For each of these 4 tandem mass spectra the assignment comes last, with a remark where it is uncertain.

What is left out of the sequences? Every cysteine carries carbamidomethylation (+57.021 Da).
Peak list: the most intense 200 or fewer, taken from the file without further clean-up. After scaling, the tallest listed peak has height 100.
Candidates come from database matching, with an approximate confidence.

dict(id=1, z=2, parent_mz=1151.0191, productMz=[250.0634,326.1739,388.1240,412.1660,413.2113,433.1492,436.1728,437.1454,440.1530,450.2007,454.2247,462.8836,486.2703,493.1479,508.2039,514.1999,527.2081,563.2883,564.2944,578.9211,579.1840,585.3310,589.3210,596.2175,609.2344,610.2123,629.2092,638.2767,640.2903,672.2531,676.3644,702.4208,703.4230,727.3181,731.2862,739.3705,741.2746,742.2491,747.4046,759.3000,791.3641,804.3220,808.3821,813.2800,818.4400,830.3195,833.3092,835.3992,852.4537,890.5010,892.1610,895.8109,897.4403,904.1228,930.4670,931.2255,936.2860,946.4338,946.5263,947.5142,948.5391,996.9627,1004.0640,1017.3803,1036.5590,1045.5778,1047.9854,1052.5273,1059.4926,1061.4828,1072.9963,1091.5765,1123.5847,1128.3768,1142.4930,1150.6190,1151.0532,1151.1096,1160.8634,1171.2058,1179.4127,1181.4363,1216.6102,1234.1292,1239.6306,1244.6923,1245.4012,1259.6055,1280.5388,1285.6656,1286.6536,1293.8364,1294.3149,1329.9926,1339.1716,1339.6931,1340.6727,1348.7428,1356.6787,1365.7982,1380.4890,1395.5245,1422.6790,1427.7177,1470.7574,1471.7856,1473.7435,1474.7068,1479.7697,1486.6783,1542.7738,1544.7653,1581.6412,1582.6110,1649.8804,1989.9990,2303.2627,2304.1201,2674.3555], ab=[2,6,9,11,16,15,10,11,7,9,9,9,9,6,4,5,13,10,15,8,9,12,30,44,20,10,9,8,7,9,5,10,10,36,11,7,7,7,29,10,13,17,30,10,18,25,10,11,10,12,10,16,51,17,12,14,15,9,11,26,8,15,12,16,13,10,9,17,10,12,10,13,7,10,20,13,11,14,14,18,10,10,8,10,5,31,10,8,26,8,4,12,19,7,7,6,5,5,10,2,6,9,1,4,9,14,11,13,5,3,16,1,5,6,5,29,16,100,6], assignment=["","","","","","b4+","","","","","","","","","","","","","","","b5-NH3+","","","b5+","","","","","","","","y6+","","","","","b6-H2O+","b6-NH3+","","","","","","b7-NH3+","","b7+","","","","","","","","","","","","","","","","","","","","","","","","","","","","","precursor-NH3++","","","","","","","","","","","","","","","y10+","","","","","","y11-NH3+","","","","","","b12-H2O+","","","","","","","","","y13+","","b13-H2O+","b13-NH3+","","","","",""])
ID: GTCNYYAN[Deamidated]AYSFWLATIER
Confidence: 0.40

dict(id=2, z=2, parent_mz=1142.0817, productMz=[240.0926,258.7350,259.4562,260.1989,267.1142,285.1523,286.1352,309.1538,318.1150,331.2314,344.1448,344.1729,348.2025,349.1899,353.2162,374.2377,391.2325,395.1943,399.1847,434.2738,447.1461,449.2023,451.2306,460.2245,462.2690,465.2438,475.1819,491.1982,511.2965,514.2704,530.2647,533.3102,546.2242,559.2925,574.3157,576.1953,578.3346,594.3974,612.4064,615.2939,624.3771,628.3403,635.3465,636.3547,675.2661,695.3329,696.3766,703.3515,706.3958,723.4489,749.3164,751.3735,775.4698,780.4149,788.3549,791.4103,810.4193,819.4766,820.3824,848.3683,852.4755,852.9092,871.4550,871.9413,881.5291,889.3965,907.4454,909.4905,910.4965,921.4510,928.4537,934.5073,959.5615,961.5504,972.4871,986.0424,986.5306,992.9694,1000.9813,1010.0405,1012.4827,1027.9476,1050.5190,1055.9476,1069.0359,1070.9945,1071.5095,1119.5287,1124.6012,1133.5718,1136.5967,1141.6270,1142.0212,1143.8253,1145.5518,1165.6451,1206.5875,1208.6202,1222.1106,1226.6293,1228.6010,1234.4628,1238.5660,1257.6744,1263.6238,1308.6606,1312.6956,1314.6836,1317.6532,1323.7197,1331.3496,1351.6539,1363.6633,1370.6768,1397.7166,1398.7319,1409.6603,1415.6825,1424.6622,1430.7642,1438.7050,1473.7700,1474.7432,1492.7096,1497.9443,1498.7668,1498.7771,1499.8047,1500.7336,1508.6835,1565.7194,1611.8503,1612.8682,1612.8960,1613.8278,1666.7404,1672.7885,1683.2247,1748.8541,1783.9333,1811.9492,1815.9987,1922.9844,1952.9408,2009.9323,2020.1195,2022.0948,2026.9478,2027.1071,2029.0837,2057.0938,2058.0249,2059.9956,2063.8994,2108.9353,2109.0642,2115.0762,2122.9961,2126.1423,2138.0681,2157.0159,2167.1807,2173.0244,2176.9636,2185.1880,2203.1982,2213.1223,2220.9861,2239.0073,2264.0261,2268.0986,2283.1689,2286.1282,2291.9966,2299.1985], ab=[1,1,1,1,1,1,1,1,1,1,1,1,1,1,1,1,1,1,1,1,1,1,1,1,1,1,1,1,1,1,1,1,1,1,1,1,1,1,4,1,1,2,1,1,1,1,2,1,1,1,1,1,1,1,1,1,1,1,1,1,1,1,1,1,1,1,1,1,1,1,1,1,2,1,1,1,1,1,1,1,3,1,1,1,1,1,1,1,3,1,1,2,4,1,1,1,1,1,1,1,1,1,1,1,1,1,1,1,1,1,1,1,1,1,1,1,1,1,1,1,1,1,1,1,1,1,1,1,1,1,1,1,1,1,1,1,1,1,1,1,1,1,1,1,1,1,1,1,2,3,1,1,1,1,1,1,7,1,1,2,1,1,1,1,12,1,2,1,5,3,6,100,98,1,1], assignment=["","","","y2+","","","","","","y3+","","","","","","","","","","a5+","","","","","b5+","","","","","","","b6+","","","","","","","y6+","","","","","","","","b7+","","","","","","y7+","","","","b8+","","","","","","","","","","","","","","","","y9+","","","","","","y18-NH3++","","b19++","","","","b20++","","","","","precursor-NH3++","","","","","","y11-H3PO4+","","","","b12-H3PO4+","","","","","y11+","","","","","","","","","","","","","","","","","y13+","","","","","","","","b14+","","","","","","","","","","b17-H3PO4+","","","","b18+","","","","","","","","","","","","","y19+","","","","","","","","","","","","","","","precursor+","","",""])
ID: APPPVAYNPIHS[Phospho]PSYPLAALK
Confidence: 0.85
Precursor mass error: -0.5 ppm; Protein: Synaptopodin-2 (SYNPO2, Q9UMS6); Taxon: Homo sapiens

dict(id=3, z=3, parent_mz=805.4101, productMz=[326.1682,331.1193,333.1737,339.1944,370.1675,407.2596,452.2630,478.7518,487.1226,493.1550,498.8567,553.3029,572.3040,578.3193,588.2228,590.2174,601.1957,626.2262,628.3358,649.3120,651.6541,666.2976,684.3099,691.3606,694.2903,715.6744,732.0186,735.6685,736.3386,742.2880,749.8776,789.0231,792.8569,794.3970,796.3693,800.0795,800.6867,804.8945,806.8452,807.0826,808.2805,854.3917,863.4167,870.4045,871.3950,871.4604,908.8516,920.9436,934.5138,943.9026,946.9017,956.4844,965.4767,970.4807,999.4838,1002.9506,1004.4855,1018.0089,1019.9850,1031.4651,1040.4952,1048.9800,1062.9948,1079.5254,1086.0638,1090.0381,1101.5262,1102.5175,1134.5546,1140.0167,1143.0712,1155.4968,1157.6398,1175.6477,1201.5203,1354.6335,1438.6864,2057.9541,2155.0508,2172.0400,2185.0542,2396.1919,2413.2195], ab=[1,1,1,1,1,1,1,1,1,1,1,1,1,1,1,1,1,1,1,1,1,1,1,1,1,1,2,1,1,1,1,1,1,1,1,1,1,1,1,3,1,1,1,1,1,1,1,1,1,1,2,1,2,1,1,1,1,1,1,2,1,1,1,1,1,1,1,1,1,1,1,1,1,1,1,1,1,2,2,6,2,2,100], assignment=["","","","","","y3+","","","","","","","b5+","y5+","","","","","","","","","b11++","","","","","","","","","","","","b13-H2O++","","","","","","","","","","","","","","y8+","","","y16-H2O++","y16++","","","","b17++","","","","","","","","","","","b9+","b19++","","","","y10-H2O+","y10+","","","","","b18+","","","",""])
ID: KINESTQN[Deamidated]WHQLENIGNFIK
Confidence: 0.40
Competing matches: KINESTQ[Deamidated]NWHQLENIGNFIK (0.15)
The peaks do not settle the modification site.

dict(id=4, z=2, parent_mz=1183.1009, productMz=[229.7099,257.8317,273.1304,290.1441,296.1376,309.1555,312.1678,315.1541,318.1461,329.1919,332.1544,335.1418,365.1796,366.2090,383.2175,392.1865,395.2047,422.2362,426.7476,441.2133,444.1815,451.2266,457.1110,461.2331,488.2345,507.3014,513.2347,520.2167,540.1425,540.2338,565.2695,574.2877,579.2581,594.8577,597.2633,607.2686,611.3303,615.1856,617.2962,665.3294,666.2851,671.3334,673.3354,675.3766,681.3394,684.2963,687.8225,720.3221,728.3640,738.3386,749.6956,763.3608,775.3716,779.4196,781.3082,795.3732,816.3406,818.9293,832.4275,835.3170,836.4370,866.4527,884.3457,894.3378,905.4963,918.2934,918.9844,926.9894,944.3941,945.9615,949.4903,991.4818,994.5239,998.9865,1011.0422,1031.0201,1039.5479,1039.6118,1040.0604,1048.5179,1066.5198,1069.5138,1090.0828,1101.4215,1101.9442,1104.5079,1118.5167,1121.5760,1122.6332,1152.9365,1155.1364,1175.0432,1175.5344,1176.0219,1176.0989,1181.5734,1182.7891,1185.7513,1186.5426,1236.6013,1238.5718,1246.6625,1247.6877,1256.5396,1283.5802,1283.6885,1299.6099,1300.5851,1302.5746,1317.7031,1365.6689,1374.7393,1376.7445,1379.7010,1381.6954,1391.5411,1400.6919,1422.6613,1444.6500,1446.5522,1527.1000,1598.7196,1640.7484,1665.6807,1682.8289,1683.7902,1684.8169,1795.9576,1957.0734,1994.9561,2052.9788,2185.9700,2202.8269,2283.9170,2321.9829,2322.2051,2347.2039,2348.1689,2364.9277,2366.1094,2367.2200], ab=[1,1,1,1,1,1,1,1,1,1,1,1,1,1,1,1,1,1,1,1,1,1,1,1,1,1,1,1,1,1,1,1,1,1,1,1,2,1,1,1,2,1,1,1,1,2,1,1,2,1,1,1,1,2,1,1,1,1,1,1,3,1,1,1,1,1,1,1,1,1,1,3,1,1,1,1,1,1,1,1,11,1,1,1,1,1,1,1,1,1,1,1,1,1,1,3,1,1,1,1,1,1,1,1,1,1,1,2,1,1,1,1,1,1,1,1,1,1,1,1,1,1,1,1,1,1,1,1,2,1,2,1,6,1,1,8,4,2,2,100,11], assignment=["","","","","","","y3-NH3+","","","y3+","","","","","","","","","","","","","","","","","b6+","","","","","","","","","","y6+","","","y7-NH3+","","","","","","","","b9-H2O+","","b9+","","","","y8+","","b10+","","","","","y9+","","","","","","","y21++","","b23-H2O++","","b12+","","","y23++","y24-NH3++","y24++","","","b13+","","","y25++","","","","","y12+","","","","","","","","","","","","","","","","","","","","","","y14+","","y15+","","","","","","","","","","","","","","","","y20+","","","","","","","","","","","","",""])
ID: GETGPAGPAGPVGPVGAR[Deamidated]GPAGPQGPR
Confidence: 0.25

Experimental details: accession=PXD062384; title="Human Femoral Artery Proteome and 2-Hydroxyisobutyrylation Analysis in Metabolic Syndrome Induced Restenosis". organism=Homo sapiens. Peptides were produced with trypsin as the protease. Note that the instrument was timsTOF Pro. Fragment peaks have been charge-reduced to 1+ wherever their charge could be determined.